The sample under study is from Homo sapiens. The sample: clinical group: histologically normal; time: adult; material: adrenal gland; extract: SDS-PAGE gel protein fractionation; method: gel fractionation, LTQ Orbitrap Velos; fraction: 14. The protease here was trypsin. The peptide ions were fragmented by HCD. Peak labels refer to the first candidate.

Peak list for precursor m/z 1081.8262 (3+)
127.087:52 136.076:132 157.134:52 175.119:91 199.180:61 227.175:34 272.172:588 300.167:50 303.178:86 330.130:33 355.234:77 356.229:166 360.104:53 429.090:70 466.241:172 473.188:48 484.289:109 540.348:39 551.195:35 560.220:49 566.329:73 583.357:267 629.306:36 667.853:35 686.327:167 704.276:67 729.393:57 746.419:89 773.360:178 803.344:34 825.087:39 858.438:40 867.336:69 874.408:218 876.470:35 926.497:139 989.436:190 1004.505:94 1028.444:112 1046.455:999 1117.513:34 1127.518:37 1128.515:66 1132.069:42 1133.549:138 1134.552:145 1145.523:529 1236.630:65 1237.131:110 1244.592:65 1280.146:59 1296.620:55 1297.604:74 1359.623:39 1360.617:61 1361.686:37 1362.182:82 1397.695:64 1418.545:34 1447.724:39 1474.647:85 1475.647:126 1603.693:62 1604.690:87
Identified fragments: 136.076 is immonium Y; 175.119 is y1; 303.178 is y2; 330.130 is internal DDV; 356.229 is b3; 360.104 is internal EDD; 466.241 is y3; 473.188 is internal LEDD; 484.289 is b4; 551.195 is internal YEEE; 566.329 is b5-NH3; 583.357 is b5; 629.306 is y4; 686.327 is y5; 729.393 is b6-NH3; 746.419 is b6; 773.360 is y6; 858.438 is b7-NH3; 874.408 is y7; 989.436 is y8; 1004.505 is b8; 1028.444 is y9-H2O; 1046.455 is y9; 1127.518 is y10-H2O; 1133.549 is b9; 1134.552 is b9 13C; 1145.523 is y10; 1244.592 is y11; 1296.620 is b10; 1359.623 is y12; 1360.617 is y12 13C; 1474.647 is y13; 1475.647 is y13 13C; 1603.693 is y14; 1604.690 is y14 13C
Likeliest peptide: (+43.01)-AIKQVYEEEYGSSLEDDVVGDTSGYYQR
P(correct): 99%
PTMs: carbamylation on the N-terminus | Molecular formula: C140H207N35O54 | Theoretical neutral mass: 3242.4528 Da | Precursor error: +1.2 ppm | Protein match: Annexin A5 (ANXA5, P08758) | Order not shown by the fragments: A1-K3, G11-L14